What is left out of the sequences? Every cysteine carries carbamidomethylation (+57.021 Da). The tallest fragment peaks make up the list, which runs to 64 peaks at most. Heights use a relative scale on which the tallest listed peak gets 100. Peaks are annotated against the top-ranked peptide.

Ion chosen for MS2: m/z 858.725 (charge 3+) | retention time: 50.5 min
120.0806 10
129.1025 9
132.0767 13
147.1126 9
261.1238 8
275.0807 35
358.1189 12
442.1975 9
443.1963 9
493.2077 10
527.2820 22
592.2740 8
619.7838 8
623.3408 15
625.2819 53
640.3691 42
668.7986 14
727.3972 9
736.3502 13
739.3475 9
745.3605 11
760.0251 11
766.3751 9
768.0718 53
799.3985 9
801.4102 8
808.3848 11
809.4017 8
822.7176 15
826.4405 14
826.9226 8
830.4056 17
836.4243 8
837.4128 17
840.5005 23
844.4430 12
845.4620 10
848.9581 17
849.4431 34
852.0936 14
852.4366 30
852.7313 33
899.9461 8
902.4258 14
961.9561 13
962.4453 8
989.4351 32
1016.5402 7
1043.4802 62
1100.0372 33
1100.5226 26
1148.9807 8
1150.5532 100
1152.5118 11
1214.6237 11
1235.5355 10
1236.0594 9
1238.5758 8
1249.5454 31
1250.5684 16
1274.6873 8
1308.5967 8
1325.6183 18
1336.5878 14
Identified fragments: y18++ at 1150.5532, y16++ at 1043.4802, y10++ at 625.2819, b2 at 275.0807, y17++ at 1100.0372, p-H2O+++ at 852.7313, y8 at 989.4351, y10 at 1249.5454, b10 at 1325.6183, y11++ at 668.7986, y11 at 1336.5878, y15++ at 961.9561, b3-H2O at 358.1189, y9 at 1152.5118, b6 at 808.3848, immonium F at 120.0806, y4 at 493.2077, y7-NH3++ at 443.1963, y6 at 739.3475, y1 at 147.1126, y1-H2O at 129.1025, internal PY at 261.1238, b10-NH3 at 1308.5967, b9 at 1238.5758, b9++ at 619.7838, y5 at 592.2740
Top candidate: NCTIYRPWFSPYSYFVCADK
Est. probability: 0.99
Calculated monoisotopic mass: 2573.1508 Da | Explained intensity: 50% | Bond coverage: 13 of 19 | Measured neutral mass: 2573.153 Da

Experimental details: Sample conditions: run type: standard. Acquired with HCD fragmentation. No biological sample was used; the peptides were synthesised.